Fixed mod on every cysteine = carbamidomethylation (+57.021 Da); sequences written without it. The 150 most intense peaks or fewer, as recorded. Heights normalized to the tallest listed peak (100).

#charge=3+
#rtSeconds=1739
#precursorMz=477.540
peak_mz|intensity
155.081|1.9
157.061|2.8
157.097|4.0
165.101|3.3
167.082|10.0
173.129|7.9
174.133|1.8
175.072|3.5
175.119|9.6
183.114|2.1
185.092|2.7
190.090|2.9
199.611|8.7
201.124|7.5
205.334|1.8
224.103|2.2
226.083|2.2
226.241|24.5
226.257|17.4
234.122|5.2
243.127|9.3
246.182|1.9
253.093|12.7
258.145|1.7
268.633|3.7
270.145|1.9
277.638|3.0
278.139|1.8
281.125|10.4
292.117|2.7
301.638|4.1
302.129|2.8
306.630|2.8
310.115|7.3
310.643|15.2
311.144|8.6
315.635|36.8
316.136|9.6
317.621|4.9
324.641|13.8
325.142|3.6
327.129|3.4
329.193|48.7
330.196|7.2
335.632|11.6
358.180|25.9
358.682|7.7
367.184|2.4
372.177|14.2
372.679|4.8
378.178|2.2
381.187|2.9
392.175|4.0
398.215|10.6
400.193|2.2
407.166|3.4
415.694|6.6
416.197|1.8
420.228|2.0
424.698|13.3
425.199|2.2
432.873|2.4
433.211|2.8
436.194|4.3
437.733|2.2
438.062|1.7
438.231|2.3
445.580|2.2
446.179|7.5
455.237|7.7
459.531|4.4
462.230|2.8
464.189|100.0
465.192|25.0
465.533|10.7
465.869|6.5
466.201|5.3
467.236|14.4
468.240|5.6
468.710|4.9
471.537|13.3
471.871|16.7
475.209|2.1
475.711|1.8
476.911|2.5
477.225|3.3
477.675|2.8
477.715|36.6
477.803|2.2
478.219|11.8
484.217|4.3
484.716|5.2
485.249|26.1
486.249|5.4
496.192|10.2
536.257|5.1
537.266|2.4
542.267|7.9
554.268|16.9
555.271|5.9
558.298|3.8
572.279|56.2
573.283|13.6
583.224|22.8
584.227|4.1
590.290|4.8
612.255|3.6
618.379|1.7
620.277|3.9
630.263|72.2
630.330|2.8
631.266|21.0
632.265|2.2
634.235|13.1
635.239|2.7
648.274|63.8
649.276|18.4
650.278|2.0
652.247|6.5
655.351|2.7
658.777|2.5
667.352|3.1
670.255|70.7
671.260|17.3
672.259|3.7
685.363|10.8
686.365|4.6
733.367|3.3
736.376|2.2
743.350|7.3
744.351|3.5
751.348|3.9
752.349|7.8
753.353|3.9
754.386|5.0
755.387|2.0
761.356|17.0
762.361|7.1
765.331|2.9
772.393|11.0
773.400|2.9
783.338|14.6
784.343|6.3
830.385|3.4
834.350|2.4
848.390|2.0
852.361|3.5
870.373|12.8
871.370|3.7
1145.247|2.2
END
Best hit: HDGPGPSLSSS[Phospho]PGR (0.99)
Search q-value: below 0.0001
Identified fragments: 155.081 is internal GP; 157.061 is internal SS-H2O; 157.097 is internal PS-CO; 165.101 is y3++; 167.082 is internal PS-H2O; 173.129 is internal SL-CO; 174.133 is internal SL-CO 13C; 175.072 is internal SS; 175.119 is y1; 183.114 is internal SL-H2O; 185.092 is internal PS; 199.611 is y4-H3PO4++; 201.124 is internal SL; 243.127 is y5-H3PO4++; 253.093 is b2; 281.125 is b6++; 292.117 is y5++; 310.115 is b3; 315.635 is b7-H2O++; 316.136 is b7-H2O++ 13C; 324.641 is b7++; 325.142 is b7++ 13C; 327.129 is internal DGPG; 329.193 is y3; 330.196 is y3 13C; 335.632 is y6++; 372.177 is b8-H2O++; 372.679 is b8-H2O++ 13C; 381.187 is b8++; 392.175 is y7++; 398.215 is y4-H3PO4; 407.166 is b4; 415.694 is b9-H2O++; 416.197 is b9-H2O++ 13C; 424.698 is b9++; 425.199 is b9++ 13C; 436.194 is a5; 446.179 is b5-H2O; 464.189 is b5; 465.192 is b5 13C; 471.537 is p-H2O+++; 471.871 is p-H2O+++ 13C; 475.209 is y9-H2O++; 475.711 is y9-H2O++ 13C; 484.217 is y9++; 484.716 is y9++ 13C; 485.249 is y5-H3PO4; 486.249 is y5-H3PO4 13C; 496.192 is y4; 572.279 is y6-H3PO4; 573.283 is y6-H3PO4 13C; 583.224 is y5; 584.227 is y5 13C; 620.277 is a7; 630.263 is b7-H2O; 631.266 is b7-H2O 13C; 632.265 is b7-H2O 13C2; 648.274 is b7; 649.276 is b7 13C; 650.278 is b7 13C2; 652.247 is y6-H2O; 670.255 is y6; 671.260 is y6 13C; 672.259 is y6 13C2; 685.363 is y7-H3PO4; 686.365 is y7-H3PO4 13C; 733.367 is a8; 743.350 is b8-H2O; 744.351 is b8-H2O 13C; 761.356 is b8; 762.361 is b8 13C; 765.331 is y7-H2O; 772.393 is y8-H3PO4; 773.400 is y8-H3PO4 13C; 783.338 is y7; 784.343 is y7 13C; 830.385 is b9-H2O; 848.390 is b9; 852.361 is y8-H2O; 870.373 is y8; 871.370 is y8 13C

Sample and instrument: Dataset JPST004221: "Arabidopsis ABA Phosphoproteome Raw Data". Sample: Arabidopsis thaliana. Experimental condition: strain: Col-0; genotype: wild type; material: root; treatment: abscisic acid (ABA); dose: 50 µM; time: 0 min; extract: phosphopeptide enrichment (HAMMOC). Proteins were proteolysed with trypsin. These are HCD spectra acquired on Q Exactive.